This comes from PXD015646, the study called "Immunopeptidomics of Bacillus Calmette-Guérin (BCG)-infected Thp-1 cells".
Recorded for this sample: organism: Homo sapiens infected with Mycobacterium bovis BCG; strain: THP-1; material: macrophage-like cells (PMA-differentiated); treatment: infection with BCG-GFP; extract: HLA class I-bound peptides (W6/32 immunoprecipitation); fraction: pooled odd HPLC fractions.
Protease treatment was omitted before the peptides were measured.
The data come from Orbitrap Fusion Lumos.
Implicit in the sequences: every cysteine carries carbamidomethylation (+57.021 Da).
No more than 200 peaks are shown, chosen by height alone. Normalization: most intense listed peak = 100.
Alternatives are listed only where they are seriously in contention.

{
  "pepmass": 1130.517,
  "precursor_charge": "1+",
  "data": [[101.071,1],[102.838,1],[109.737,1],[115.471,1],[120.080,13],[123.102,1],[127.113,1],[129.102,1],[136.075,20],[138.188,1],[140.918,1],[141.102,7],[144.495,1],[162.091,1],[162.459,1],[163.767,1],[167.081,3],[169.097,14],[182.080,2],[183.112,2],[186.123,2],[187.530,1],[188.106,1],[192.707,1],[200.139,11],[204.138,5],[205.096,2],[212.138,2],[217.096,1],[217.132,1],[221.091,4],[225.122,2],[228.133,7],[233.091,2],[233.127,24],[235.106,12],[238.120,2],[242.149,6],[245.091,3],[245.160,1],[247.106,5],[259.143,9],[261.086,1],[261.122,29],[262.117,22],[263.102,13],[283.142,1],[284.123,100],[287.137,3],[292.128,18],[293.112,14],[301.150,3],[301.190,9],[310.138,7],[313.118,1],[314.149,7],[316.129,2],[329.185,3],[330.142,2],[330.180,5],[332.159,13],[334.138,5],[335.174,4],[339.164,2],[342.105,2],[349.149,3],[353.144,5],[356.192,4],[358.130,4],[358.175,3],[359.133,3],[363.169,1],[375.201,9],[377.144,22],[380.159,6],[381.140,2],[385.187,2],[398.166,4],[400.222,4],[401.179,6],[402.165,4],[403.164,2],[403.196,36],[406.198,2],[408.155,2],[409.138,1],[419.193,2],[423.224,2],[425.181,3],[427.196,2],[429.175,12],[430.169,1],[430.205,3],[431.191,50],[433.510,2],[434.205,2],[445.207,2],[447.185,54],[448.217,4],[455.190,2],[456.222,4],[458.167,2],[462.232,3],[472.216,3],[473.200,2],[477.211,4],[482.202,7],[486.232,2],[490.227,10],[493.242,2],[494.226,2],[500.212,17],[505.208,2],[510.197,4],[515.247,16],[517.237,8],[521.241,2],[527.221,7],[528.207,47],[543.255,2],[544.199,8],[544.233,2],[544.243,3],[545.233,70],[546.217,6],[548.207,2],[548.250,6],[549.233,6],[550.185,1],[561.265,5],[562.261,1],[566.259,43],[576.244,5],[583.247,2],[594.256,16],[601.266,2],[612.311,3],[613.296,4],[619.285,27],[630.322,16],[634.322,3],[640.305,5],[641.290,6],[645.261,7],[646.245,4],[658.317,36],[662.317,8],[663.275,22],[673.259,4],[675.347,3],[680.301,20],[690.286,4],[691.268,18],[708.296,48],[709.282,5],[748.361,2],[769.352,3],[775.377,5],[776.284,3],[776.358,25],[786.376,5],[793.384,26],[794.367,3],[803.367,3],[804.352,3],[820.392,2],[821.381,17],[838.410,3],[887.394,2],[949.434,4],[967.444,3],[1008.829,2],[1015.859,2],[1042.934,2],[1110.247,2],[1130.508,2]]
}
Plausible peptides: {"YPADFNIQY": "secure, 99%"}
Modified residues: none | Elemental formula: C54H71N11O16 | Monoisotopic mass: 1129.5080 Da | Cleavages seen: 8 of 8 | Measured neutral mass: 1129.510 Da | Order not shown by the fragments: none
Matched peaks: 284.123: int(PAD); 545.233: int(PADFN); 447.185: b4; 431.191: int(PADF); 708.296: b6; 566.259: a5; 658.317: int(PADFNI); 261.122: b2; 793.384: a7; 233.127: a2; 377.144: int(DFN); 136.075: immonium Y; 680.301: a6; 292.128: y2-H2O; 691.268: b6-NH3; 821.381: b7; 594.256: b5; 120.080: immonium F; 332.159: b3; 429.175: b4-H2O; 490.227: int(DFNI); 375.201: int(FNI); 310.138: y2; 334.138: int(ADF); 576.244: b5-H2O; 356.192: int(NIQ); 690.286: b6-H2O; 949.434: b8; 967.444: y8; 803.367: b7-H2O; 804.352: b7-NH3; 419.193: a4; 1130.508: parent; 182.080: y1; 423.224: y3; 101.071: immonium Q